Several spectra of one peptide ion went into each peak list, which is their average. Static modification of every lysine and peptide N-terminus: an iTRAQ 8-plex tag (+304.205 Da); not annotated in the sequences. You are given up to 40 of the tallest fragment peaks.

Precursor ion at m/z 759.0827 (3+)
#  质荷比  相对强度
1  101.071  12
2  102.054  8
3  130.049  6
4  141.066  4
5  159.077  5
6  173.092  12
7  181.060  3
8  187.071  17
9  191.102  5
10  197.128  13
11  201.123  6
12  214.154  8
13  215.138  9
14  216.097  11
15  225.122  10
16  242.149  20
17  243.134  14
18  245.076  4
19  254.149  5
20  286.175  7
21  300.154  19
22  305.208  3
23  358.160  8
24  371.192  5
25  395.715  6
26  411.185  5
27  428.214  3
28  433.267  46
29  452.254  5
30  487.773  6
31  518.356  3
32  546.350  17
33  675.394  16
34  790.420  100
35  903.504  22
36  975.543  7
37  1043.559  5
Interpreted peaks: 191.102 (y2); 433.267 (b1); 546.350 (b2); 675.394 (b3); 790.420 (b4); 903.504 (b5); 102.054 (y1-H2O); 173.092 (y2-H2O); 286.175 (y3-H2O); 1043.559 (b7-H2O); 518.356 (a2); 141.066 (internal AS-H2O); 159.077 (internal AS); 187.071 (internal GE); 214.154 (internal QL-CO); 215.138 (internal LE-CO); 216.097 (internal SQ); 225.122 (internal LE-H2O); 242.149 (internal QL); 243.134 (internal LE); 245.076 (internal ED); 300.154 (internal DIA); 358.160 (internal LED); 371.192 (internal QLE); 428.214 (internal GEIQ); 101.071 (imm(Q)); 305.208 (intact tag)
Potential peptides:
#1 QLEDIASQLELGEIQLAT (confidence 0.90)
Cleavages seen: 6 of 17; Protein: ATP synthase subunit delta, chloroplastic (ATPD, Q9SSS9); Protein positions: 217-234; Taxon: Arabidopsis thaliana; Order taken from the database: A6-L16, A17-T18

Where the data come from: The sample was sourced from Arabidopsis thaliana. Fragmentation was carried out by HCD.